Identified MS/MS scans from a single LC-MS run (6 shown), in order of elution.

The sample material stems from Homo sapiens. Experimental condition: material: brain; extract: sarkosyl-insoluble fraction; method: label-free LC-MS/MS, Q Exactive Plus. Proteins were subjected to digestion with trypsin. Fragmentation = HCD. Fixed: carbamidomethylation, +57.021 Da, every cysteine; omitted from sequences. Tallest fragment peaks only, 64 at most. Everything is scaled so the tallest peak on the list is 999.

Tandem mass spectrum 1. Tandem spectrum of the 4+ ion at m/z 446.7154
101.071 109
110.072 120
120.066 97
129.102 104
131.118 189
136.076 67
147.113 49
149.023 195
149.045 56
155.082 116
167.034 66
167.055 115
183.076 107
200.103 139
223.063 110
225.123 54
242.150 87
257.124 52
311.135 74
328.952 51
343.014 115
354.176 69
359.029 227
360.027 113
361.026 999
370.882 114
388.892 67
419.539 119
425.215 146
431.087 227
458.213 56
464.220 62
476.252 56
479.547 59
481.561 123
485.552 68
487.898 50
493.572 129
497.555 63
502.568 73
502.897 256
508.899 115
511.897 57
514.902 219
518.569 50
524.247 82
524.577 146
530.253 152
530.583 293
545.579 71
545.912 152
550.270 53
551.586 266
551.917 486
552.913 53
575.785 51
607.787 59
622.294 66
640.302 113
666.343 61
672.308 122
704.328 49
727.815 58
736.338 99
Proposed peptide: IQAQEDREKGQM[Oxidation]PHT
Reliability: fairly high
Lower-ranked matches: none close
Calculated mass: 1782.8319 Da | Explained intensity: 18% | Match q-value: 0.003 | Precursor neutral mass: 1782.832 Da
Peak annotations: 514.902 -> y(13)^3; 672.308 -> y(11)^2; 110.072 -> H immonium; 640.302 -> y(11)-CH4SO^2; 101.071 -> Q immonium; 736.338 -> y(12)^2; 120.066 -> y(1); 242.150 -> b(2); 354.176 -> y(3); 622.294 -> y(6)-CH4SO; 607.787 -> y(10)^2; 727.815 -> y(12)-NH3^2; 225.123 -> b(2)-NH3; 550.270 -> y(9)^2; 257.124 -> y(2); 575.785 -> y(10)-CH4SO^2

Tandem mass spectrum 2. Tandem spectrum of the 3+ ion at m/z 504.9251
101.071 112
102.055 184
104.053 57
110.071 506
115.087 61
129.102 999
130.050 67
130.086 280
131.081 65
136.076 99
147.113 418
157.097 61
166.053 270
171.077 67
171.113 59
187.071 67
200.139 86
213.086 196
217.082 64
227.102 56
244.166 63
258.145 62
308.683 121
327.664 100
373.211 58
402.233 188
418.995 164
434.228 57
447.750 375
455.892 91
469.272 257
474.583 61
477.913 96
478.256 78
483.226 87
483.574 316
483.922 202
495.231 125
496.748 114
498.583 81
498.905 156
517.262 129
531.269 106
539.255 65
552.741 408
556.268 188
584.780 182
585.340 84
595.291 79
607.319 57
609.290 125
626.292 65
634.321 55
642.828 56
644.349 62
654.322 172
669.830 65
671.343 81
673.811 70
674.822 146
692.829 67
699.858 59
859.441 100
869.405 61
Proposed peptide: M[Oxidation]IRNISQHDGPTK
Reliability: high
Lower-ranked matches: none close
Calculated mass: 1511.7515 Da | Explained intensity: 42% | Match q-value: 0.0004 | Protein: Kinesin-associated protein 3 (KIFAP3, Q92845) | Precursor neutral mass: 1511.753 Da
Peak annotations: 129.102 -> y(1)-H2O; 110.071 -> H immonium; 147.113 -> y(1); 130.086 -> y(1)-NH3; 402.233 -> y(4); 556.268 -> b(9)^2; 584.780 -> b(10)^2; 654.322 -> y(6); 674.822 -> b(12)-H2O^2; 517.262 -> y(5); 101.071 -> Q immonium; 531.269 -> b(4); 859.441 -> b(7); 327.664 -> y(6)^2; 644.349 -> b(5); 869.405 -> y(8); 104.053 -> M immonium

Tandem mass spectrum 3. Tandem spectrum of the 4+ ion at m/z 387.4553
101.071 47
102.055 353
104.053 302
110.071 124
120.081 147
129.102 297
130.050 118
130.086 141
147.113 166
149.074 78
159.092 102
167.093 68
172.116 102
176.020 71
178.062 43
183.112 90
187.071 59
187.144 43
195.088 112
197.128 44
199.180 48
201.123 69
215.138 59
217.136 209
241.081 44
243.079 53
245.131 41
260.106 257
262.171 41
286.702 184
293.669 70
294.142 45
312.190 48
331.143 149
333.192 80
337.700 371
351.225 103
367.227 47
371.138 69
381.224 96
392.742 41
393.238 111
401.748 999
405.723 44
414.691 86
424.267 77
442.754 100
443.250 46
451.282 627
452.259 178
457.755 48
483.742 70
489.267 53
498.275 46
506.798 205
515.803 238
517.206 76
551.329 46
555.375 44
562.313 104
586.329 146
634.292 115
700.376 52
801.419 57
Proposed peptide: MQAGEEVTELRRK
Reliability: high
Lower-ranked matches: none close
Calculated mass: 1545.7933 Da | Explained intensity: 58% | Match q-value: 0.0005 | Protein: RNA-binding protein 26 (RBM26, Q5T8P6) | Precursor neutral mass: 1545.792 Da
Peak annotations: 401.748 -> y(6)^2; 451.282 -> y(7)^2; 102.055 -> E immonium; 104.053 -> M immonium; 129.102 -> y(1)-H2O; 260.106 -> b(2); 515.803 -> y(8)^2; 506.798 -> y(8)-H2O^2; 286.702 -> y(4)^2; 147.113 -> y(1); 331.143 -> b(3); 130.086 -> y(1)-NH3; 393.238 -> y(6)-NH3^2; 351.225 -> y(5)^2; 183.112 -> int VT-H2O; 517.206 -> b(5); 201.123 -> int VT; 371.138 -> b(4)-NH3; 187.071 -> int GE; 243.079 -> b(2)-NH3; 101.071 -> Q immonium; 443.250 -> int VTEL; 555.375 -> y(4)-NH3; 392.742 -> y(6)-H2O^2

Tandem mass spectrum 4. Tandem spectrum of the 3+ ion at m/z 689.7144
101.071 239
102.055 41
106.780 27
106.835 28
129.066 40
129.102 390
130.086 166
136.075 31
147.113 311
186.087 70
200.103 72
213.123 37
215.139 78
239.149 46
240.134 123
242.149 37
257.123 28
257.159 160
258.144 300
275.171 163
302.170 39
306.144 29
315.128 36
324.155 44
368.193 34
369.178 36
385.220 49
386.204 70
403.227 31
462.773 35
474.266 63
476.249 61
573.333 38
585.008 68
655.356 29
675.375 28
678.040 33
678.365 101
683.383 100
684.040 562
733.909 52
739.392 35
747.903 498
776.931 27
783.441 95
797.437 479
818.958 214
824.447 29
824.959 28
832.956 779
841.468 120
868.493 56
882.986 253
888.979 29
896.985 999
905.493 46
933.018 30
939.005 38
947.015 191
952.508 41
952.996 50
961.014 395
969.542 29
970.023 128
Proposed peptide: ANEALRLRLQAEEVAQQK
Reliability: high
Lower-ranked matches: none close
Calculated mass: 2066.1232 Da | Explained intensity: 75% | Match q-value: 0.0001 | Protein: Plectin (PLEC, Q15149) | Precursor neutral mass: 2066.121 Da
Peak annotations: 896.985 -> b(16)^2; 832.956 -> b(15)^2; 684.040 -> precursor-NH3^3; 747.903 -> b(13)^2; 797.437 -> b(14)^2; 961.014 -> b(17)^2; 129.102 -> y(1)-H2O; 147.113 -> y(1); 258.144 -> y(2)-NH3; 101.071 -> Q immonium; 130.086 -> y(1)-NH3; 275.171 -> y(2); 257.159 -> y(2)-H2O; 683.383 -> b(12)^2; 200.103 -> int QA; 386.204 -> y(3)-NH3; 186.087 -> b(2); 585.008 -> y(15)^3; 474.266 -> y(4); 868.493 -> y(15)-NH3^2; 385.220 -> y(3)-H2O; 952.508 -> b(17)-NH3^2; 102.055 -> E immonium; 573.333 -> y(5); 242.149 -> int LQ; 315.128 -> b(3); 462.773 -> b(8)^2; 739.392 -> b(13)-NH3^2; 403.227 -> y(3); 933.018 -> y(16)-NH3^2; 824.447 -> b(15)-NH3^2; 655.356 -> b(6); 257.123 -> int QQ

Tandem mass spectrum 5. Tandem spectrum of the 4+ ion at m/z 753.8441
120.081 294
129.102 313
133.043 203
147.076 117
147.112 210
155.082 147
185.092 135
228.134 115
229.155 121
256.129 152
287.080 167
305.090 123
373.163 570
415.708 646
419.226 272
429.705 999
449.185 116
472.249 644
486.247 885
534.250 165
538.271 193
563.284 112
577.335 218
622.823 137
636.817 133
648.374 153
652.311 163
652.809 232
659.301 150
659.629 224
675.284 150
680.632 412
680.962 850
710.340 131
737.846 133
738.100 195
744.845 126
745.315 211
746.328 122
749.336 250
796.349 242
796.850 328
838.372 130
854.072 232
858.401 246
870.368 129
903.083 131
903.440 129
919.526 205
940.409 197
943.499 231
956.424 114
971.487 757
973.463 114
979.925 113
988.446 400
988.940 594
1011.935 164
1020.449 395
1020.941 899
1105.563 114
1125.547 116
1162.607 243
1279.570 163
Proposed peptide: GSCFHRIIPGFMCQGGDFTRPNGTGDK
Reliability: fairly high
Lower-ranked matches: none close
Calculated mass: 3011.3589 Da | Explained intensity: 35% | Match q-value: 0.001 | Precursor neutral mass: 3011.347 Da
Peak annotations: 429.705 -> b(7)^2; 486.247 -> b(8)^2; 971.487 -> b(8); 373.163 -> b(6)^2; 796.850 -> y(15)-H2O^2 iso1; 129.102 -> y(1)-H2O; 120.081 -> F immonium; 749.336 -> precursor-H2O^4; 858.401 -> b(7); 796.349 -> y(15)-H2O^2; 745.315 -> b(6); 147.112 -> y(1); 133.043 -> C(cam) immonium; 287.080 -> b(3)-H2O; 636.817 -> b(11)^2; 305.090 -> b(3); 563.284 -> b(10)^2

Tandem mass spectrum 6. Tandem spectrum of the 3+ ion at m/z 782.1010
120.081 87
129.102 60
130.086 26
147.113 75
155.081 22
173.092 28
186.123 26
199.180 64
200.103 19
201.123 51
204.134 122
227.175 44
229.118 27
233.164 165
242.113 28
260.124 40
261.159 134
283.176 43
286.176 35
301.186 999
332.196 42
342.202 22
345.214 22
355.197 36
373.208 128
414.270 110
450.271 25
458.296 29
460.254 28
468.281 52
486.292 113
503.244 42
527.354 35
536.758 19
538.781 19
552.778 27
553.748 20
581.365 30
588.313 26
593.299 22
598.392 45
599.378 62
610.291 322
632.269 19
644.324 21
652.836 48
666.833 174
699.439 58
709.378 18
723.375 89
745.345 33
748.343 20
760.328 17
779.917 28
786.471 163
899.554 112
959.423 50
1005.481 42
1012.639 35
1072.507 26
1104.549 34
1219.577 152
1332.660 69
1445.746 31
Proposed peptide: LFAQQCKEVDILISTALIPGK
Reliability: high
Lower-ranked matches: none close
Calculated mass: 2343.2872 Da | Explained intensity: 86% | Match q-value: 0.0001 | Protein: NAD(P) transhydrogenase, mitochondrial (NNT, Q13423) | Precursor neutral mass: 2343.281 Da
Peak annotations: 301.186 -> y(3); 610.291 -> b(10)^2; 666.833 -> b(11)^2; 233.164 -> a(2); 786.471 -> y(8); 1219.577 -> b(10); 261.159 -> b(2); 373.208 -> int ISTA; 204.134 -> y(2); 899.554 -> y(9); 414.270 -> y(4); 723.375 -> b(12)^2; 120.081 -> F immonium; 147.113 -> y(1); 1332.660 -> b(11); 199.180 -> int IL-CO; 129.102 -> y(1)-H2O; 699.439 -> y(7); 201.123 -> int IS; 598.392 -> y(6); 227.175 -> int IL; 283.176 -> y(3)-H2O; 1005.481 -> b(8); 503.244 -> b(8)^2; 332.196 -> b(3); 260.124 -> int STA; 527.354 -> y(5); 286.176 -> int TAL; 1012.639 -> y(10); 1104.549 -> b(9); 1445.746 -> b(12); 581.365 -> y(6)-NH3; 173.092 -> int TA; 460.254 -> b(4); 779.917 -> b(13)^2; 242.113 -> int STA-H2O; 552.778 -> b(9)^2; 229.118 -> int EV; 186.123 -> y(2)-H2O; 588.313 -> b(5); 130.086 -> y(1)-NH3; 155.081 -> int PG; 342.202 -> int DIL; 748.343 -> b(6); 200.103 -> int AQ